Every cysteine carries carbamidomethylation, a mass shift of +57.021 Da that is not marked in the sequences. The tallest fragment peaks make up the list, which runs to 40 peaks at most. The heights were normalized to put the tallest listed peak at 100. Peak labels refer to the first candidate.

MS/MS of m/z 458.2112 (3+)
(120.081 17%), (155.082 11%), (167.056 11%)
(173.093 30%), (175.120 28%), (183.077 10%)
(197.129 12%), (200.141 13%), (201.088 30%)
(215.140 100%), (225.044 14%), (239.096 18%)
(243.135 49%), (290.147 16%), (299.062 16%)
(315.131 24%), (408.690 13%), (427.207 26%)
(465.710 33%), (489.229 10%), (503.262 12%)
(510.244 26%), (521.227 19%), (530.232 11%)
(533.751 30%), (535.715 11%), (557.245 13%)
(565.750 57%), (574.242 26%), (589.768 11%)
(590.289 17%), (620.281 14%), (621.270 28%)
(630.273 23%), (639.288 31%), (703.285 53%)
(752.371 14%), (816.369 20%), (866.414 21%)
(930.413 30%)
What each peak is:
y1 +R	175.120
y2 +D	290.147
y3 +H	427.207
y4 +M(+15.99)	574.242
y5 +E	703.285
y6 +L	816.369
y6++	408.690
y7 +N	930.413
y7++	465.710
y8++ +E	530.232
y9++ +A	565.750
y10++ +E	630.273
b2 +LE	243.135
y4-CH4SO	510.244
y5-CH4SO	639.288
y6-CH4SO	752.371
y7-CH4SO	866.414
y8-H2O++	521.227
y9-CH4SO++	533.751
y10-H2O++	621.270
a2	215.140
EA-CO internal	173.093
EA-H2O internal	183.077
EA internal	201.088
AEN internal	315.131
Sequences that fit:
  LEAENLEM(+15.99)HDR [99%]
Precursor error: +2.1 ppm; Protein: Tuftelin (TUFT1, Q9NNX1); Organism: Homo sapiens; Neutral mass: 1371.612 Da

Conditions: The sample was prepared from Homo sapiens. The technique used to fragment the peptides was HCD.